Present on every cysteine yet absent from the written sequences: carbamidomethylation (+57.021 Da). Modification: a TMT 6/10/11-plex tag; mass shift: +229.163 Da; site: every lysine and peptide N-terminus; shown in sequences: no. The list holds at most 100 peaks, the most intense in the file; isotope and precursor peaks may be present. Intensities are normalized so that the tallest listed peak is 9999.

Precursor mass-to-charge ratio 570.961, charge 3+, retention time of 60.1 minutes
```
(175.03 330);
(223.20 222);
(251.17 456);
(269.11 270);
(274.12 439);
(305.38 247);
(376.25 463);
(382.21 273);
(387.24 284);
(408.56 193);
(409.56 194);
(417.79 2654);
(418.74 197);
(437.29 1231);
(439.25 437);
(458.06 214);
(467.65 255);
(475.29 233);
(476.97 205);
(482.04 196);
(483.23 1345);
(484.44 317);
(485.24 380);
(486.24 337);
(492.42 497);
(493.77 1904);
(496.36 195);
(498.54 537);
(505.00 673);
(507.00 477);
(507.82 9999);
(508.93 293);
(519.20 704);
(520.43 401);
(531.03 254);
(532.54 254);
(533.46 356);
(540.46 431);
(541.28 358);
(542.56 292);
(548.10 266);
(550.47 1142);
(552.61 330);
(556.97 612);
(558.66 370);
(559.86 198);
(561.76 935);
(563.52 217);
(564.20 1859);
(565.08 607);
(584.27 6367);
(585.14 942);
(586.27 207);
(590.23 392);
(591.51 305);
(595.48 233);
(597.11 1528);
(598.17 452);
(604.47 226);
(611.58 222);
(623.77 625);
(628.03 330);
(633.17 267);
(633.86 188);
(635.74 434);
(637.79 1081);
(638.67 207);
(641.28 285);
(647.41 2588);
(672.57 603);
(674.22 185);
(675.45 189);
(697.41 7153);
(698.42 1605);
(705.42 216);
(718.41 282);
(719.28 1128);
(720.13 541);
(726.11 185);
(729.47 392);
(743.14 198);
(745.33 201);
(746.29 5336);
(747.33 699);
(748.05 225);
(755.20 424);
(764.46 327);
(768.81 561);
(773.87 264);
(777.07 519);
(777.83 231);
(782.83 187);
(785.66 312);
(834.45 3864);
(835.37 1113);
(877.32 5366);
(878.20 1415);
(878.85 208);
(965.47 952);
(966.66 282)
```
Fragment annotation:
175.03 → y1 +R
274.12 → y2 +V
437.29 → y3 +Y
584.27 → y4 +F
697.41 → y5 +L
834.45 → y6 +H
417.79 → y6^2+
965.47 → y7 +M
483.23 → y7^2+
561.76 → y9^2+ +GV
597.11 → y10^2+ +A
519.20 → b2 +CE
590.23 → b3 +A
647.41 → b4 +G
746.29 → b5 +V
877.32 → b6 +M
507.82 → b7^2+ +H
564.20 → b8^2+ +L
637.79 → b9^2+ +F
719.28 → b10^2+ +Y
585.14 → y4 isotope
698.42 → y5 isotope
747.33 → b5 isotope
835.37 → y6 isotope
878.20 → b6 isotope
966.66 → y7 isotope
Top candidate: CEAGVMHLFYVR
Reliability: almost certain, 99%
Modified residues: only the fixed ones; Theoretical neutral mass: 1709.8585 Da; Bonds covered: 10 of 11; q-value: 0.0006; Neutral mass: 1709.861 Da; Order not shown by the fragments: C1-E2

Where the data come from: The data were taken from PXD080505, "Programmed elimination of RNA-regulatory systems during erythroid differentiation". The study covers Homo sapiens and Mus musculus. Proteins were proteolysed with trypsin. Fragmentation was carried out by CID. Low-resolution MS/MS; allow 0.5 m/z on fragment masses.